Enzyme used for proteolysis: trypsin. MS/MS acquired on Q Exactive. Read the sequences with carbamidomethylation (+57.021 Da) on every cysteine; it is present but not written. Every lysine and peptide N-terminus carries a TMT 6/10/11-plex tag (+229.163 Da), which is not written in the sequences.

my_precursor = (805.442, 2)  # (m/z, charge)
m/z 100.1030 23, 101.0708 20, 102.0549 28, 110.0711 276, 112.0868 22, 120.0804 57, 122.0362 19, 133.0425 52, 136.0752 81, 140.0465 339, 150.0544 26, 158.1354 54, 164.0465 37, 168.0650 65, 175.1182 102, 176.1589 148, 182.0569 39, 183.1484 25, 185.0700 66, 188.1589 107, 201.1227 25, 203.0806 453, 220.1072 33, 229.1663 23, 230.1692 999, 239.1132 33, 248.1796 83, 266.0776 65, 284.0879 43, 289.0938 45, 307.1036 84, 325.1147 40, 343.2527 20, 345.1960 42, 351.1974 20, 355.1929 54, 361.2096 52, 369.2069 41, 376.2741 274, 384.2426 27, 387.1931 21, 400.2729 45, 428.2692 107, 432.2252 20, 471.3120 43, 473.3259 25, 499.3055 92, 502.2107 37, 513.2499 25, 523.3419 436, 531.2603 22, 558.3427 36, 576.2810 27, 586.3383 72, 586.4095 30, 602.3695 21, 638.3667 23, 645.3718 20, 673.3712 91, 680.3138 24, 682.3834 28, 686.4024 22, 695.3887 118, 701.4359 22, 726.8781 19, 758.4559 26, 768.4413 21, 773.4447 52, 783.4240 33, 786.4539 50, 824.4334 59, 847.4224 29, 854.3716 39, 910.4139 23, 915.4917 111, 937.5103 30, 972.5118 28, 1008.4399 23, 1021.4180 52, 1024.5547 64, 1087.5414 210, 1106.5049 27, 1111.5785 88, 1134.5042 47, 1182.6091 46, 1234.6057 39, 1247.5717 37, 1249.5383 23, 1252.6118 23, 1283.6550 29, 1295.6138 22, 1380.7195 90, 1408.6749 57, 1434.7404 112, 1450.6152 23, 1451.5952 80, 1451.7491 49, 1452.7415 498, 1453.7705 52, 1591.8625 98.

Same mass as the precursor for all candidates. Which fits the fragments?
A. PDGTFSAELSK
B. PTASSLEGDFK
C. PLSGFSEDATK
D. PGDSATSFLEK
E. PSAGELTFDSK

It is B, PTASSLEGDFK.

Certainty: confident, 99%
Peak annotations: y1 = 376.2741, y2 = 523.3419, y3 = 638.3667, y4 = 695.3887, y5 = 824.4334, y6 = 937.5103, y7 = 1024.5547, y8 = 1111.5785, y9 = 1182.6091, y10 = 1283.6550, b2 = 428.2692, b3 = 499.3055, b4 = 586.3383, b5 = 673.3712, b6 = 786.4539, b7 = 915.4917, b8 = 972.5118, b9 = 1087.5414, b10 = 1234.6057, b6-18 = 768.4413, a2 = 400.2729, a3 = 471.3120, a4 = 558.3427, a5 = 645.3718, a6 = 758.4559, imm E = 102.0549, imm F = 120.0804, cleaved tag = 230.1692